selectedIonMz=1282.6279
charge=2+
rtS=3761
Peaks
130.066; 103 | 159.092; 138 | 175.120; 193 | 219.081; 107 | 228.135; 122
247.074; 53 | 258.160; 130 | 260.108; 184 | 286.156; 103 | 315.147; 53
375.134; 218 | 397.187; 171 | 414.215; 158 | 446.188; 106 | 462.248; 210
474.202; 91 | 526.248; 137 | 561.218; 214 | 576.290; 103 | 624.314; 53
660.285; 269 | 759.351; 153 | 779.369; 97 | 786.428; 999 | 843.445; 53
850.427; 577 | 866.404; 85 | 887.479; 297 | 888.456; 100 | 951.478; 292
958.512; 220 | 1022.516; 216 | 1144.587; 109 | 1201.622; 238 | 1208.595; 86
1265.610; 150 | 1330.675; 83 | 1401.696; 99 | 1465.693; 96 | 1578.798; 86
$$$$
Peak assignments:
159.092  imm. W
175.120  y1
315.147  internal GWA
375.134  internal DMQ
414.215  internal QWV
446.188  internal MQW
462.248  y4-CH4SO
474.202  b4
526.248  y4
561.218  internal DMQW
576.290  y5-CH4SO
660.285  b5
759.351  b6
786.428  y7-CH4SO
850.427  y7
887.479  y8-CH4SO
951.478  y8
958.512  y9-CH4SO
1022.516  y9
1201.622  y11-CH4SO
1208.595  y10
1265.610  y11
1401.696  y13-CH4SO
1465.693  y13
1578.798  y14
Top candidate: VDMQWVQVLAEGWATPLNGFM[Oxidation]R - 99%
Modifications: oxidation on M21
Calculated monoisotopic mass: 2563.2352 Da
Precursor error: +2.4 ppm
Bonds covered: 12 of 21
Source protein: Bifunctional 3'-phosphoadenosine 5'-phosphosulfate synthase 1 (PAPSS1, O43252)
Location: 262-283
Residues whose order the peaks leave open: V1-Q4, Q7-V8, A10-E11, P16-N18, G19-M21

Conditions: Sample organism: Homo sapiens. Enzymatic digestion was performed using trypsin. Frag. method: HCD.